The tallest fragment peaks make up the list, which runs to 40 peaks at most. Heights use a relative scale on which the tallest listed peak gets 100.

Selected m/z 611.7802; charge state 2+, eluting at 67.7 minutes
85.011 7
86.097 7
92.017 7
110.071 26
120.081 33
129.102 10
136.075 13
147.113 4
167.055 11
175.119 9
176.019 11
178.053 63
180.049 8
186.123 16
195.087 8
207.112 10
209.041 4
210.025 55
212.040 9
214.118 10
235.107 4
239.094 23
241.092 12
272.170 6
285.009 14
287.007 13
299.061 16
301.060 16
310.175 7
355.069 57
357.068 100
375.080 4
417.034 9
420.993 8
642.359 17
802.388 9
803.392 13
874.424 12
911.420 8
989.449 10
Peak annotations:
86.10  immonium L/I
120.08  immonium F
175.12  y(1)
207.11  a(2)
235.11  b(2)
272.17  y(2)
642.36  y(6)
802.39  y(7)
Putative peptide: FSDAC(+57.02)GAELPR, 90%
Formula: C51H79N15O18S; Cleavages seen: 5 of 10; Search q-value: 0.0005; From protein: Methylenetetrahydrofolate reductase (metF, Q9I687); Location: 219-229; Taxon: Pseudomonas aeruginosa; Order not shown by the fragments: F1-S2, D3-A4, G6-L9

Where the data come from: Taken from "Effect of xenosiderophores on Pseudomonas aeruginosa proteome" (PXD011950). Sample origin: Pseudomonas aeruginosa PAO1. The protein sample was treated with trypsin for digestion. The spectra were recorded on Q Exactive.